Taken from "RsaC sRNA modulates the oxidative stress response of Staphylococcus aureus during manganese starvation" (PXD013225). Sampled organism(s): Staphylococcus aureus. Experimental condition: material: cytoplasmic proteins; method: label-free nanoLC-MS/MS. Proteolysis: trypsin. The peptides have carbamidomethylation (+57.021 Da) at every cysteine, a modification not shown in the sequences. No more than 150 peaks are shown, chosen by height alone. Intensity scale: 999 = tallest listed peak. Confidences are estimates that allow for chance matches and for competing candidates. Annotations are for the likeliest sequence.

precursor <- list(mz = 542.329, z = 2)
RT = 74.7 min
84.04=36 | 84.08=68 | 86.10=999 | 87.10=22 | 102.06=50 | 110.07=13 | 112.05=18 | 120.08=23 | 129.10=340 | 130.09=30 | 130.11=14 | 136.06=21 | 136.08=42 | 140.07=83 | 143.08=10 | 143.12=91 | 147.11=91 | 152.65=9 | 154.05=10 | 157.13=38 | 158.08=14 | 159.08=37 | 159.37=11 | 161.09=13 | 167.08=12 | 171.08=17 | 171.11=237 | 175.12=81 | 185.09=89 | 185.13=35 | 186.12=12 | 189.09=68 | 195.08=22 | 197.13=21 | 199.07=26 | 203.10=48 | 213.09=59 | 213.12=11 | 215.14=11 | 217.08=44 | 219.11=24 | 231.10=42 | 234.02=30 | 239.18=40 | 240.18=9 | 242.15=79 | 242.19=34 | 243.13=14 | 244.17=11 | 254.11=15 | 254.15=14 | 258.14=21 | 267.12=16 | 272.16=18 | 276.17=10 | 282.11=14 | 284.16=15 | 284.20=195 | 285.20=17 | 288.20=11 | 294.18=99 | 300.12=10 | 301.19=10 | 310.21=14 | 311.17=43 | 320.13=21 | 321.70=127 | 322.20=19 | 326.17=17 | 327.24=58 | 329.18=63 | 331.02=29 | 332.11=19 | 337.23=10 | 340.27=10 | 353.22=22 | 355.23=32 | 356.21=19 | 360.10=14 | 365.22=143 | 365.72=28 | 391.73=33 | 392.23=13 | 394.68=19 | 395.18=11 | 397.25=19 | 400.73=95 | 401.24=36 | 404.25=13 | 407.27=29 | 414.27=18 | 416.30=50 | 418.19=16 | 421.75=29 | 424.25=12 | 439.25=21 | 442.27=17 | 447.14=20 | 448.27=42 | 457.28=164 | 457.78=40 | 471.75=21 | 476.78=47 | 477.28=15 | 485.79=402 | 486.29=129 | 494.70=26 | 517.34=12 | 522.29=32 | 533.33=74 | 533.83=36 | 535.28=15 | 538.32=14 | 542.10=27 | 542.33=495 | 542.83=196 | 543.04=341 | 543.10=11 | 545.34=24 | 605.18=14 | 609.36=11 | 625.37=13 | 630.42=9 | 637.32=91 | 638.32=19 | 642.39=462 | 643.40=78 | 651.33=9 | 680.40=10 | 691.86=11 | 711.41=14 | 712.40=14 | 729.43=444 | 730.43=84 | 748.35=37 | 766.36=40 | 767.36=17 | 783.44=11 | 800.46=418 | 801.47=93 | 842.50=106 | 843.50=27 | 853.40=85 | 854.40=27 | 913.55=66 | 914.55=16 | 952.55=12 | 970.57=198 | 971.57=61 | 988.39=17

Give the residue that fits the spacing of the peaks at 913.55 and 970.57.
Taking the difference yields 57.02, in agreement with glycine (G), residue mass 57.02.

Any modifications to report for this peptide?
Modifications to report: none.

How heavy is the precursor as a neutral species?
M = (m/z − 1.00728) × 2 = 1082.643 Da.

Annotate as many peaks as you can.
* 175.12 = y1 +R
* 288.20 = y2 +I
* 416.30 = y3 +K
* 545.34 = y4 +E
* 642.39 = y5 +P
* 321.70 = y5²⁺
* 729.43 = y6 +S
* 365.22 = y6²⁺
* 800.46 = y7 +A
* 400.73 = y7²⁺
* 913.55 = y8 +L
* 457.28 = y8²⁺
* 970.57 = y9 +G
* 485.79 = y9²⁺
* 171.11 = b2 +IG
* 284.20 = b3 +L
* 355.23 = b4 +A
* 442.27 = b5 +S
* 625.37 = y5-NH3
* 712.40 = y6-NH3
* 356.21 = y6-H2O²⁺
* 391.73 = y7-H2O²⁺
* 448.27 = y8-H2O²⁺
* 952.55 = y9-H2O
* 476.78 = y9-H2O²⁺
* 337.23 = b4-H2O
* 424.25 = b5-H2O
* 143.12 = a2
* 327.24 = a4
* 414.27 = a5
* 533.33 = prec-H2O²⁺
* 542.33 = prec²⁺
* 157.13 = int LA-CO
* 159.08 = int AS
* 167.08 = int SP-H2O
* 185.09 = int SP
* 185.13 = int LA
* 242.15 = int GLA
* 242.19 = int KI
* 254.15 = int LAS-H2O
* 258.14 = int EK
* 272.16 = int LAS
* 329.18 = int GLAS
* 84.04 = imm E-H2O
* 84.08 = imm K-NH3
* 86.10 = imm L/I
* 102.06 = imm E
* 87.10 = imm L/I M+1
* 285.20 = b3 M+1
* 322.20 = y5²⁺ M+1
* 365.72 = y6²⁺ M+1
* 392.23 = y7-H2O²⁺ M+1
* 401.24 = y7²⁺ M+1
* 457.78 = y8²⁺ M+1
* 477.28 = y9-H2O²⁺ M+1
* 486.29 = y9²⁺ M+1
* 533.83 = prec-H2O²⁺ M+1
* 542.83 = prec²⁺ M+1
* 643.40 = y5 M+1
* 730.43 = y6 M+1
* 801.47 = y7 M+1
* 914.55 = y8 M+1
* 971.57 = y9 M+1

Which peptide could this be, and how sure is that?
1. IGLASPEKIR - 99%

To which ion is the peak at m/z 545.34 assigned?
The identity of the m/z 545.34 peak is y4: the last 4 residues (EKIR), charge 1+.

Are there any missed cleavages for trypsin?
1, after K8.